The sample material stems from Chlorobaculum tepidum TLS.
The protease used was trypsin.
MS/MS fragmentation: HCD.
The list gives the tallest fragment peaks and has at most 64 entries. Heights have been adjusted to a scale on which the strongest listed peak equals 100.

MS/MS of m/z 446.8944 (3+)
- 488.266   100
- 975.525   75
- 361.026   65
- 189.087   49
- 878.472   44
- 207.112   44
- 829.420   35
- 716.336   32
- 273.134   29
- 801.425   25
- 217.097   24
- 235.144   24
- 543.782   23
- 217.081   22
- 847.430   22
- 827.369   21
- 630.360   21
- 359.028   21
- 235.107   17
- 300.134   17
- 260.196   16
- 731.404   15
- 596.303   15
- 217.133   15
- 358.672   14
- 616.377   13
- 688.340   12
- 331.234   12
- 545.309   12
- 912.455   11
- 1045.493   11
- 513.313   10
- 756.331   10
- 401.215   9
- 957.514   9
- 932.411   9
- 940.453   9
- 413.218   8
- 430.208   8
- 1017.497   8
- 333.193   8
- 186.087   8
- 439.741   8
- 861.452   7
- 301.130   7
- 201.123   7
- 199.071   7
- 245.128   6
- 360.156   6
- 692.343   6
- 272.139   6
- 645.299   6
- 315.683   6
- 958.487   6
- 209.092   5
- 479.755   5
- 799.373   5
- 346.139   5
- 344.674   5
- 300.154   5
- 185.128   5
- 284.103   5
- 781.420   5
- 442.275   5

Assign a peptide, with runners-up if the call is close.
1) FSEPFDREALK 99%

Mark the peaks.
185.13 (internal AL) | 189.09 (internal SE-CO) | 199.07 (internal SE-H2O) | 207.11 (a2) | 217.08 (internal SE) | 217.10 (b2-H2O) | 217.13 (internal PF-CO) | 235.11 (b2) | 245.13 (internal PF) | 260.20 (y2) | 331.23 (y3) | 346.14 (b3-H2O) | 360.16 (internal PFD) | 439.74 (y7++) | 479.76 (y8-NH3++) | 488.27 (y8++) | 543.78 (y9-H2O++) | 596.30 (y10++) | 616.38 (y5) | 645.30 (internal PFDRE) | 716.34 (internal PFDREA) | 731.40 (y6) | 861.45 (y7-NH3) | 878.47 (y7) | 957.51 (y8-H2O) | 975.53 (y8)

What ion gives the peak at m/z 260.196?
At m/z 260.196 the ion is y2, which denotes the last 2 residues (LK), charge 1+.